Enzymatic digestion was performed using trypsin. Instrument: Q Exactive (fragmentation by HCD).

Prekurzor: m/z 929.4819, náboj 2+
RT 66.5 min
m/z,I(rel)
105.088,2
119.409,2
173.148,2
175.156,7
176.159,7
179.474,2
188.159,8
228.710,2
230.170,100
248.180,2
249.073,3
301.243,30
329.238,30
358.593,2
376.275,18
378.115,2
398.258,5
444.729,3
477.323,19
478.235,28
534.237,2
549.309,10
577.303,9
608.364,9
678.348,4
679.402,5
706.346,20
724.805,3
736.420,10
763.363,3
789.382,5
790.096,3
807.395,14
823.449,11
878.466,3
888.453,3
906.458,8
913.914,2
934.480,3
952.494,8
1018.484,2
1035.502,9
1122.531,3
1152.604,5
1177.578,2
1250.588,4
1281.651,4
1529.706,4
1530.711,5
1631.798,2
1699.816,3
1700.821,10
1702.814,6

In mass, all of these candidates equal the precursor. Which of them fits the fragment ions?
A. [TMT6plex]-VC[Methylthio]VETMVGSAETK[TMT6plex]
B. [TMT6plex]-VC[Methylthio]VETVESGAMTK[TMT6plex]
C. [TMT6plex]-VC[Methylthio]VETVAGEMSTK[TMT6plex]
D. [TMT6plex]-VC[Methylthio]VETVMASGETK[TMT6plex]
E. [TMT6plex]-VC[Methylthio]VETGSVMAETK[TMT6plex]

Choose B, [TMT6plex]-VC[Methylthio]VETVESGAMTK[TMT6plex].

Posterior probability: 0.99
Fragment matches: 230.170 -> tag ion, 329.238 -> b1, 301.243 -> a1, 478.235 -> b2, 706.346 -> b4, 477.323 -> y2, 376.275 -> y1, 807.395 -> b5, 823.449 -> y6, 549.309 -> a3, 736.420 -> y5, 577.303 -> b3, 608.364 -> y3, 1035.502 -> b7, 952.494 -> y7, 906.458 -> b6, 789.382 -> b5-H2O, 1530.711 -> y12 M+1, 679.402 -> y4, 1152.604 -> y9, 1250.588 -> b10, 678.348 -> a4, 1529.706 -> y12, 1281.651 -> y10, 934.480 -> y7-H2O, 878.466 -> a6, 1122.531 -> b8, 249.073 -> int(C[Methylthio]V), 888.453 -> b6-H2O, 378.115 -> int(C[Methylthio]VE)